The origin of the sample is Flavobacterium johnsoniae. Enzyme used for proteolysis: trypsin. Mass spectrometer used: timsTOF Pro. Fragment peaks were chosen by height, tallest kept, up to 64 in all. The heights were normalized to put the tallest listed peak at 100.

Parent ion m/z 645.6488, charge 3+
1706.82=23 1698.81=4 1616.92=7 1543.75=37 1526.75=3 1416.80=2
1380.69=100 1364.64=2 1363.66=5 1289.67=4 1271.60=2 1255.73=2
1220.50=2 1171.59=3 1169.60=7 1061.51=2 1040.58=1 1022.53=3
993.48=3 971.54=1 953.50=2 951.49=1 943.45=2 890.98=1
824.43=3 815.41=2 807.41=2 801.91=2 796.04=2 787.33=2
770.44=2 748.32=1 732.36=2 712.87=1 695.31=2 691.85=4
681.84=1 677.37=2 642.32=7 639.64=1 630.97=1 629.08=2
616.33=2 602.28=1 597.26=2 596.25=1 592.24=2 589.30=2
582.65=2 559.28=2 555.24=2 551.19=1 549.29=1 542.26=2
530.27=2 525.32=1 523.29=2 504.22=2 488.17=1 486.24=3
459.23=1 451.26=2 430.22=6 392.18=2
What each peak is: 451.26: y3; 951.49: y7; 1022.53: y8; 1169.60: y9; 642.32: y10++; 1380.69: y11; 1543.75: y12; 1706.82: y13; 392.18: b3; 555.24: b4; 677.37: y5-NH3; 1363.66: y11-NH3; 681.84: y11-H2O++; 1526.75: y12-NH3; 748.32: b6-H2O; 639.64: p-H2O+++
Potential peptides: {"DLYYPNFAQEKDYLR": "very strong"}
Modifications: none
Error: +1.8 ppm
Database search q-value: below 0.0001
Source protein: Probable protein-translocating porin PorT (SAMN05444388_101475, A0A1M6QV27)
Position in protein: 102-116
Observed mass: 1933.925 Da
Stretches of unproven order: D1-L2, Q9-D12, Y13-R15